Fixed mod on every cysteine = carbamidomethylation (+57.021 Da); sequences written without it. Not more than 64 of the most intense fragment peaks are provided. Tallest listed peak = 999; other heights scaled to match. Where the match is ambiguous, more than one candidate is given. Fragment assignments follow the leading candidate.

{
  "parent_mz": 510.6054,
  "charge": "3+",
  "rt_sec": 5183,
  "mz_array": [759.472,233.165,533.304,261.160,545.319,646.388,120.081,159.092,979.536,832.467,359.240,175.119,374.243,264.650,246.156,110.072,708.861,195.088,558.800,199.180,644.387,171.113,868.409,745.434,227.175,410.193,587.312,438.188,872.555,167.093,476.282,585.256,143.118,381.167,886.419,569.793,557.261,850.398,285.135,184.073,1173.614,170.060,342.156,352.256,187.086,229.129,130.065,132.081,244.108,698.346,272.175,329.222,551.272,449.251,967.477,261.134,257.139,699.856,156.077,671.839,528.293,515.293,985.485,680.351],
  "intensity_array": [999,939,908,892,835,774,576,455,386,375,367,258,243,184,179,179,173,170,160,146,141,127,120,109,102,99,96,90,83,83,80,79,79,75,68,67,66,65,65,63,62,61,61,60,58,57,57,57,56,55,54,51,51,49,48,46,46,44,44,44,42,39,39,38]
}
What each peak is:
175.119,y1+
246.156,y2+
359.240,y3+
545.319,y4+
644.387,y5+
745.434,y6+
832.467,y7+
979.536,y8+
558.800,y9++
1173.614,y10+
587.312,y10++
680.351,y11++
708.861,y12++
171.113,b2+
551.272,b5+
698.346,b6+
886.419,b8+
985.485,b9+
229.129,y2-NH3+
528.293,y4-NH3+
264.650,y4-NH3++
671.839,y11-NH3++
699.856,y12-H2O++
868.409,b8-H2O+
967.477,b9-H2O+
143.118,a2+
167.093,int GH-CO
195.088,int GH
244.108,int GW
257.139,int HF-CO
285.135,int HF
342.156,int GHF
381.167,int WGH
438.188,int GWGH
110.072,Imm-H
120.081,Imm-F
159.092,Imm-W
Best match: LGWGHFSTVWLAR - confident
Modified residues: none; Chemical formula: C74H104N20O16; Calculated monoisotopic mass: 1528.7939 Da; Matched intensity: 49%; Cleavages seen: 12 of 12; Protein match: non-specific serine/threonine protein kinase (A0A0F7SHA9); Species: Phaffia rhodozyma; Neutral mass: 1528.794 Da; Order not shown by the fragments: none

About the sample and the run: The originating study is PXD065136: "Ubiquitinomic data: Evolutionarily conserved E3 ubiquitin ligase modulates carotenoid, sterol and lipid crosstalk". Taxon: Phaffia rhodozyma. Conditions of this sample: strain: CBS 6938; genotype: wild type; material: cells; time: 12 h culture; extract: K-ε-GG ubiquitin remnant peptide enrichment. Protease for the digest: trypsin. Peptides were fragmented with HCD and the spectra were recorded on Q Exactive HF-X.